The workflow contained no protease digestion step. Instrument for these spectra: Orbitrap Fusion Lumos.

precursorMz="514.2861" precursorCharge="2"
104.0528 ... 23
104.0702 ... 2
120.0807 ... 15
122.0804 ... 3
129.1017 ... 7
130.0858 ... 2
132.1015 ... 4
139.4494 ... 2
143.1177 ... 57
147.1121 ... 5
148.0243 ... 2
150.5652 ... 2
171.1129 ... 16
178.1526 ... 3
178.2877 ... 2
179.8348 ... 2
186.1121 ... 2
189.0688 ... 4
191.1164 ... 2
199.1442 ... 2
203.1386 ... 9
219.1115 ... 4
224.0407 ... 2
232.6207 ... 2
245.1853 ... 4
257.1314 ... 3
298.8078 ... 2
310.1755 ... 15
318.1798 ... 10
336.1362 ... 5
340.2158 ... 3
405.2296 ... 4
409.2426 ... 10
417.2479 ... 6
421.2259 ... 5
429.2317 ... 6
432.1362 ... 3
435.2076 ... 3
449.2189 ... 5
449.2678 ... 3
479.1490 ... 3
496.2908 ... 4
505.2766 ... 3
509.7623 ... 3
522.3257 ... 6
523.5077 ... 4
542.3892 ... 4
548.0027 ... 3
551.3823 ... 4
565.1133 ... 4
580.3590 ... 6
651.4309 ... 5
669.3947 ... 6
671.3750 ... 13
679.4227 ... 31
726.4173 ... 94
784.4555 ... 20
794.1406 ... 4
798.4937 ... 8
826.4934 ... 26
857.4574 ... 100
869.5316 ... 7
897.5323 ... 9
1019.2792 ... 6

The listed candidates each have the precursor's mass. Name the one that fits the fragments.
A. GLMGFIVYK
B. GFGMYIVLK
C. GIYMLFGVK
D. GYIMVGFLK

Option A: GLMGFIVYK. b and y ions that find a matching peak: 9 for A, 1 for B, 4 for C and 1 for D.

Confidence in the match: near certain, 99%
Ions assigned: 104.05 (imm(M)), 120.08 (imm(F)), 129.10 (y1-H2O), 130.09 (y1-NH3), 143.12 (a2), 147.11 (y1), 171.11 (b2), 189.07 (int. MG), 310.18 (y2), 318.18 (int. GFI), 336.14 (int. MGF), 409.24 (y3), 417.25 (int. GFIV), 429.23 (y7++), 449.22 (int. LMGF), 505.28 (p-H2O++), 522.33 (y4), 669.39 (y5), 726.42 (y6), 857.46 (y7)